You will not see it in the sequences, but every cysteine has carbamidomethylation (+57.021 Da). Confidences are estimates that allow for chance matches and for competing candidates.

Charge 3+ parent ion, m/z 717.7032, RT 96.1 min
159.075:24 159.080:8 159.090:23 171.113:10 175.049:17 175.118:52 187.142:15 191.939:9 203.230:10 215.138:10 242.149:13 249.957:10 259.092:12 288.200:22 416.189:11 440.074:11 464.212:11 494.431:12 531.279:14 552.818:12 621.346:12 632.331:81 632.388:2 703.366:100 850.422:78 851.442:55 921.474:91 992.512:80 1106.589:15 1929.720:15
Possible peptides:
1. SASSGLATLEEIAAFATNELR [strong, 90%]
Modifications: none | Molecular formula: C92H151N25O34 | Precursor error: +1.0 ppm | Bonds covered: 8 of 20 | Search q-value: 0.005 | Organism: Phaeodactylum tricornutum | Measured neutral mass: 2150.088 Da
Identified fragments:
159.075 b2
171.113 int GL
175.118 y1
187.142 int TL-CO
215.138 int TL
242.149 int GLA
259.092 int EE
288.200 y2
531.279 y4
632.331 y5
703.366 y6
921.474 y8
992.512 y9

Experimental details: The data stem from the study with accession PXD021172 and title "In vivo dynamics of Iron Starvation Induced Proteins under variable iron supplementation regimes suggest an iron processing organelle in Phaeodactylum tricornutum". The biological material was derived from Phaeodactylum tricornutum. Sample conditions: material: cells. Enzyme: trypsin. MS used: Q Exactive Plus.